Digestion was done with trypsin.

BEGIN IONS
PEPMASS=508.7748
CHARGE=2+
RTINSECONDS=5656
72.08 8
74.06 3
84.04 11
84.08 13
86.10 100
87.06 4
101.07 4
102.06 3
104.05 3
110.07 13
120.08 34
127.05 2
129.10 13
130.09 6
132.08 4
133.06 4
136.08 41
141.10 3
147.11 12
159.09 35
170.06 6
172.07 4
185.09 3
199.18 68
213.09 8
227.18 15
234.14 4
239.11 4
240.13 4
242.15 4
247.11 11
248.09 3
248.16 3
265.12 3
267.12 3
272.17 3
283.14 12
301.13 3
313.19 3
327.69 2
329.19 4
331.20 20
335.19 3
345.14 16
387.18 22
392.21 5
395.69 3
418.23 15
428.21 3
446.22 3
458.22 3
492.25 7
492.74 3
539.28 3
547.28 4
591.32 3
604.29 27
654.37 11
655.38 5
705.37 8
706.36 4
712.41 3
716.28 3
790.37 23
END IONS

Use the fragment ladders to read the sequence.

A neutral mass of 1015.535 Da follows from the precursor at m/z 508.7748 with charge 2+.

In the y series, reading runs from the C-terminus and begins at water plus a proton (19.018):
y1 147.11: +128.09 = K
y2 234.14: +87.03 = S
y3 331.20: +97.06 = P
y4 418.23: +87.03 = S
y5 547.28: +129.05 = E
y6 604.29: +57.01 = G
y7 790.37: +186.08 = W
From the last y ion to the whole peptide (MH+): 226.17 = a mass that would fit L/I + L/I

That gives [226.17 Da]WGESPSK; these steps do not settle the rest.

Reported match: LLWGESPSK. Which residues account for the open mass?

Gap 226.17 -> LL (226.168)
The whole peptide comes to 1015.534 Da, against 1015.535 measured.

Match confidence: confident, 99%
Annotation: 147.11 is y(1); 234.14 is y(2); 331.20 is y(3); 418.23 is y(4); 547.28 is y(5); 604.29 is y(6); 790.37 is y(7); 395.69 is y(7)(2+); 227.18 is b(2); 129.10 is y(1)-H2O; 130.09 is y(1)-NH3; 313.19 is y(3)-H2O; 387.18 is y(7)-NH3(2+); 199.18 is a(2); 185.09 is internal-SP; 84.04 is Imm-E-H2O; 84.08 is Imm-K-NH3; 86.10 is Imm-L/I; 102.06 is Imm-E; 159.09 is Imm-W